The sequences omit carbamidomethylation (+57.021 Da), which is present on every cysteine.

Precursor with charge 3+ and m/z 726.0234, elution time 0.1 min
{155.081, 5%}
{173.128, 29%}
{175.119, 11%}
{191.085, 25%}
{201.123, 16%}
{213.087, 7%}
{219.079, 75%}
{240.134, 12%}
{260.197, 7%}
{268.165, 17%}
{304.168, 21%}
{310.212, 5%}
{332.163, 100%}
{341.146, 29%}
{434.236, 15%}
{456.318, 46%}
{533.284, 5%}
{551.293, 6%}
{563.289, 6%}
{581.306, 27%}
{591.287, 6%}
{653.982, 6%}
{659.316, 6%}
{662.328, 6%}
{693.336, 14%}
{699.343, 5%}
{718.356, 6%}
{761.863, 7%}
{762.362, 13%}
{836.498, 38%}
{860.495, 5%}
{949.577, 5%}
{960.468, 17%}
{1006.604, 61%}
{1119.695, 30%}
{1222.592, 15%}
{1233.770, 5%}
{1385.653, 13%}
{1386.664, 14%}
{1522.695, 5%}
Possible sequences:
  VTPDQLHYYVQNHFTSAR	very strong, 99%
Mods: none | Molecular formula: C98H142N28O29 | Calculated monoisotopic mass: 2175.0498 Da | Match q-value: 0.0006
Ion assignments: 173.13 is a2, 175.12 is y1, 201.12 is b2, 341.15 is int. PDQ, 434.24 is y4, 563.29 is y5-H2O, 581.31 is y5, 591.29 is int. PDQLH, 659.32 is y16³⁺, 693.34 is y11²⁺, 718.36 is y6, 761.86 is y12²⁺, 762.36 is y12²⁺+i, 960.47 is y8, 1222.59 is y10, 1385.65 is y11, 1386.66 is y11+i, 1522.70 is y12

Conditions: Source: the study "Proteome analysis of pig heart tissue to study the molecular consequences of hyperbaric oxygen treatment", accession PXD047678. Organism(s): Sus scrofa domesticus. The study asks whether oxygen availability controls OXPHOS enzyme assembly and activity in subsarcolemmal and interfibrillar cardiac mitochondria. Piglets were ventilated under normobaric (control) or hyperbaric hyperoxic (HBO) conditions for 240 min. This dataset is a full tissue proteome of heart tissue, split into a Triton-insoluble myofilament pellet and a soluble supernatant, used to check for general tissue remodeling. Sample details: material: heart tissue (left ventricle); treatment: control (normobaric ventilation); extract: Triton X-100 soluble supernatant. The protease here was trypsin. Acquisition: HCD on Q Exactive.